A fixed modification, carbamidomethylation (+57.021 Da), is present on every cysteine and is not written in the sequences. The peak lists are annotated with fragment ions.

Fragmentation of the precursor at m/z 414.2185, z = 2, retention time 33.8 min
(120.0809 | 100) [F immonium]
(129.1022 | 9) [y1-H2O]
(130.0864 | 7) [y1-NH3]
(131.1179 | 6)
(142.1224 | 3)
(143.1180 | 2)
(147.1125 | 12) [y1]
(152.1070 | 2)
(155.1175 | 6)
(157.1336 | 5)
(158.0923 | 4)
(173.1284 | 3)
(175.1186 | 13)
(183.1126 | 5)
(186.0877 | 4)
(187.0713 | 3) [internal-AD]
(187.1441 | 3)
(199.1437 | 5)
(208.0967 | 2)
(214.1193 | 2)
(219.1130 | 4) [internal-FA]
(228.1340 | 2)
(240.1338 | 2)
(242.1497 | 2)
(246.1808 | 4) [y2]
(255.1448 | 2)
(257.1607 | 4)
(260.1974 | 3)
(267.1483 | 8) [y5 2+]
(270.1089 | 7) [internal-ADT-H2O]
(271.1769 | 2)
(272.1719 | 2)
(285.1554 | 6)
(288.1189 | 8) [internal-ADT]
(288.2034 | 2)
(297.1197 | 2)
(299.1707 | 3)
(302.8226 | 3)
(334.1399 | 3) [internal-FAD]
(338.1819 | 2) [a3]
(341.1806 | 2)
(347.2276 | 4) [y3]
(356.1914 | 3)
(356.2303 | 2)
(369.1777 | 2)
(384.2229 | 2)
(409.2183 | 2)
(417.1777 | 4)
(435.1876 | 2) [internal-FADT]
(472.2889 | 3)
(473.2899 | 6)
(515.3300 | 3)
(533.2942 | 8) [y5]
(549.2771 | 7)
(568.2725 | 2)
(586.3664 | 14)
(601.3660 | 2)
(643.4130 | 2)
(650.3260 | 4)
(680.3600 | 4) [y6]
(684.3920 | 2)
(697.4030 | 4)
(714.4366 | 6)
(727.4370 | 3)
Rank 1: FFADTVK (0.95)
Mods: none
Molecular formula: C40H58N8O11
Monoisotopic mass: 826.4225 Da
Intensity explained: 52%
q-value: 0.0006
Protein: Transcription accessory protein (tex, B4EZJ1)
Protein positions: 396-402
Neutral mass: 826.422 Da

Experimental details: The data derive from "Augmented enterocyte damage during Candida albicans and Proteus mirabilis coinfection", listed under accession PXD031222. Species listed for the study: Candida albicans and Proteus mirabilis HI4320. Conditions of this sample: strain: HI4320; medium: KBM cell culture medium; treatment: none (unconditioned medium); time: 5 h. The protease used was trypsin. Spectra from Q Exactive HF.